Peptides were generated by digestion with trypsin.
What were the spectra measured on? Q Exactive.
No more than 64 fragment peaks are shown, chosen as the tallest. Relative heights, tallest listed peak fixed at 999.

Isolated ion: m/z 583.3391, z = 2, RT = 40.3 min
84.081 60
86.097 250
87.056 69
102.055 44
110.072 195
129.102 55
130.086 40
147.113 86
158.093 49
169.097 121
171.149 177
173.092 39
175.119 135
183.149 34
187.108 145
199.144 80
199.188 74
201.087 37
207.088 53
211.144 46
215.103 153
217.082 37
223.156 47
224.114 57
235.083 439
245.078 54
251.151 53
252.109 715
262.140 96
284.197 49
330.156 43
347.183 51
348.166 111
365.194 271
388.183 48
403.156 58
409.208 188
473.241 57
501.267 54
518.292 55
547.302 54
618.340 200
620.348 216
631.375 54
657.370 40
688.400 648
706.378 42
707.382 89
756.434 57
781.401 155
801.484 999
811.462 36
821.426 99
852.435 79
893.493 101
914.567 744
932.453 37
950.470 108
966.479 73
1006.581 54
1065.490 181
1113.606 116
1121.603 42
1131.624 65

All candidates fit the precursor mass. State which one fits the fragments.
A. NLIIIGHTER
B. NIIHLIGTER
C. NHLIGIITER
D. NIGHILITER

It's C: NHLIGIITER. Matched b and y ions per candidate: 1 for A, 2 for B, 8 for C and 3 for D.

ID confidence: 99%
Marked peaks:
| m/z | ion |
|---|---|
| 86.097 | imm L/I |
| 87.056 | a1 |
| 102.055 | imm E |
| 110.072 | imm H |
| 158.093 | y1-NH3 |
| 175.119 | y1 |
| 223.156 | int. HL-CO |
| 224.114 | a2 |
| 235.083 | b2-NH3 |
| 251.151 | int. HL |
| 252.109 | b2 |
| 284.197 | int. LIG |
| 347.183 | b3-H2O |
| 348.166 | b3-NH3 |
| 365.194 | b3 |
| 388.183 | y3-NH3 |
| 501.267 | y4-NH3 |
| 518.292 | y4 |
| 631.375 | y5 |
| 688.400 | y6 |
| 801.484 | y7 |
| 914.567 | y8 |